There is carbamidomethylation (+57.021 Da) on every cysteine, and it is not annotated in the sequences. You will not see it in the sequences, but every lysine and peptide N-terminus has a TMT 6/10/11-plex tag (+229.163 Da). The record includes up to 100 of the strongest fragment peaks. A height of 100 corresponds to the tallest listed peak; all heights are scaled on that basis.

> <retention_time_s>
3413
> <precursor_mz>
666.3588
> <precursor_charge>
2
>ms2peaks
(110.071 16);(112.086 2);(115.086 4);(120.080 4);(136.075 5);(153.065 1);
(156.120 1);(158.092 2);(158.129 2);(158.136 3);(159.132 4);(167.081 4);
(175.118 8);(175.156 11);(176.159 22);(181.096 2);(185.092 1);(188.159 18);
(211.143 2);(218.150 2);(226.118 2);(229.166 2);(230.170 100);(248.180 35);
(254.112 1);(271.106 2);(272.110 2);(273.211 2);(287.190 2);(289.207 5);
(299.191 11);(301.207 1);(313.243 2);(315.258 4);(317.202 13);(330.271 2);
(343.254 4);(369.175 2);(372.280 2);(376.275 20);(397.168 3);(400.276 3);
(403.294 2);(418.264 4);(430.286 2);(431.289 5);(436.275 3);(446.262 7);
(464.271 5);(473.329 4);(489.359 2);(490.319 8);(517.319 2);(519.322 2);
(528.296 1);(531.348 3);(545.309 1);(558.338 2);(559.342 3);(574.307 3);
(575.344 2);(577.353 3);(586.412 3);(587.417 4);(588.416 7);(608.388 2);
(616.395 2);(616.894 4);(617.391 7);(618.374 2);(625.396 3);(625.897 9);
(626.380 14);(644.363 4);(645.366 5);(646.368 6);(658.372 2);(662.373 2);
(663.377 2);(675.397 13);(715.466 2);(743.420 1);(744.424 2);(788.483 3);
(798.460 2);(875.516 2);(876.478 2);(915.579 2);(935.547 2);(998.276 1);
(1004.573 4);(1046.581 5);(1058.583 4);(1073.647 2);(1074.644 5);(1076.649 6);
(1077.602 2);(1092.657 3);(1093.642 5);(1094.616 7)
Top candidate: S[Phospho]FIGQNK (high)
Theoretical neutral mass: 1330.7052 Da
Precursor mass error: -1.6 ppm
Intensity explained: 31%
Cleavages seen: 6 of 6
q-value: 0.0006
Observed mass: 1330.703 Da
Ion assignments:
376.275 → y(1) +K
490.319 → y(2) +N
618.374 → y(3) +Q
675.397 → y(4) +G
788.483 → y(5) +I
935.547 → y(6) +F
397.168 → b(1) +S[Phospho]
658.372 → y(4)-NH3
446.262 → b(2)-H3PO4
559.342 → b(3)-H3PO4
744.424 → b(5)-H3PO4
369.175 → a(1)
120.080 → imm F
230.170 → intact tag

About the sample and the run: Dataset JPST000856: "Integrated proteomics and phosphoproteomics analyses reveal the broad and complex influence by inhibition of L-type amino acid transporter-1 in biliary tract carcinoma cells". The sample analysed here came from Homo sapiens. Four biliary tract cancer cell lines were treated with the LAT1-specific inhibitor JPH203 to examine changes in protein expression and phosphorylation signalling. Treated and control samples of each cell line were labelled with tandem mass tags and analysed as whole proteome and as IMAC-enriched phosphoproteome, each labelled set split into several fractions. Sample conditions: strain: KKU-213; material: biliary tract cancer cells; extract: IMAC phosphopeptide enrichment. Digested with trypsin. Spectra were acquired on Q Exactive.